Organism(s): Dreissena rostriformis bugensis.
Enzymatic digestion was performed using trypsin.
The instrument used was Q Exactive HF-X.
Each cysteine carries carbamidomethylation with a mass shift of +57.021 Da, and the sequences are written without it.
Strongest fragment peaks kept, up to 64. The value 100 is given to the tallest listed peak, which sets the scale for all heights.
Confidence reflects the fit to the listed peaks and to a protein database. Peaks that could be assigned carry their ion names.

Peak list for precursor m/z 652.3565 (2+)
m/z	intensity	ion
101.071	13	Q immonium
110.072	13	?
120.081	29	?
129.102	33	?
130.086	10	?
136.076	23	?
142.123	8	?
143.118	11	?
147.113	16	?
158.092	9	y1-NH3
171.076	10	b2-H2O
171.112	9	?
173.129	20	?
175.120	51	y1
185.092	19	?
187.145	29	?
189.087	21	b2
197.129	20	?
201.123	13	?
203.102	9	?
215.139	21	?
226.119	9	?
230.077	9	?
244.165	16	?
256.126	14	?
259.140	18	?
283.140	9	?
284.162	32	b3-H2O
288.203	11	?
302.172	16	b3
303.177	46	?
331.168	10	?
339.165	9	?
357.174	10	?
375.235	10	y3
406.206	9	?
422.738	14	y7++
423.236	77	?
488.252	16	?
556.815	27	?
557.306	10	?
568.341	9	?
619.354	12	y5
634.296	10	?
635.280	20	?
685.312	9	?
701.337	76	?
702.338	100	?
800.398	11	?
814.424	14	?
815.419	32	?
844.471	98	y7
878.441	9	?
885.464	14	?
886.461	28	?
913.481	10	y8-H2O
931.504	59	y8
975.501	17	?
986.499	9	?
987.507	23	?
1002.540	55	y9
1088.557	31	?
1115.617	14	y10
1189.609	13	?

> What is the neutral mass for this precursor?
1302.698 Da, where the mass equals 2 times (m/z − 1.00728).

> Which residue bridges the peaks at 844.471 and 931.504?
The gap is 87.033, which matches serine (S), residue mass 87.032.

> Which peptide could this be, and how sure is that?
TSLASPQMILSR (prob. 0.98)

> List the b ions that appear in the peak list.
b2 and b3.

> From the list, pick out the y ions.
y1, y3, y5, y7, y8, y9 and y10.

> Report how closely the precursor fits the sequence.
By calculation the m/z is 652.3556, which means an error of +1.4 ppm.

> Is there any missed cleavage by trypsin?
Missed sites: 0.